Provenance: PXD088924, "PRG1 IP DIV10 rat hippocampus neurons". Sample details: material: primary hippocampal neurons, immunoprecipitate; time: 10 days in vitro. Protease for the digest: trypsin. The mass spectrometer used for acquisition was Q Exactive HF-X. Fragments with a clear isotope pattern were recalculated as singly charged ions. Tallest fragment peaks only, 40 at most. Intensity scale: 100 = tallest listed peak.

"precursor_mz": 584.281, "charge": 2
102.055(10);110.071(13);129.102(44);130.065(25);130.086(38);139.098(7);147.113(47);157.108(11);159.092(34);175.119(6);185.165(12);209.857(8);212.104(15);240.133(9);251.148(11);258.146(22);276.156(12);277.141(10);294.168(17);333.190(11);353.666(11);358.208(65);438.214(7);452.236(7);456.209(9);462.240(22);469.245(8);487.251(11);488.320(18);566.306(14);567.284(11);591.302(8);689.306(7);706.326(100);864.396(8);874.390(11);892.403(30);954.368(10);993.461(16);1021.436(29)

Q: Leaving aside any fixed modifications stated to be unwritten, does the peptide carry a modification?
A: No, none to report.

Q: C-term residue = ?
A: Residue: lysine (K).

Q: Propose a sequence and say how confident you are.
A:
* RHPAEDWEK | 0.99

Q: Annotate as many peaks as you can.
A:
- b6, 706.326
- y1, 147.113
- y1-H2O, 129.102
- y1-NH3, 130.086
- Imm-W, 159.092
- b7, 892.403
- b8, 1021.436
- y3, 462.240
- y2-H2O, 258.146
- b2, 294.168
- y8-H2O, 993.461
- Imm-H, 110.071
- y2, 276.156
- b6²⁺, 353.666
- y7, 874.390
- Imm-E, 102.055
- b2-NH3, 277.141
- b5, 591.302
- b6-NH3, 689.306

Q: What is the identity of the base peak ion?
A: You are looking at b6 at m/z 706.326, which corresponds to the first 6 residues (RHPAED), charge 1+.

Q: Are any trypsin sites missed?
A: 1 found, after R1.

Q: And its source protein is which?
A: Neurocan core protein (Ncan, P55067), residues 1243 to 1251.

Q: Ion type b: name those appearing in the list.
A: b2, b5, b6, b7 and b8.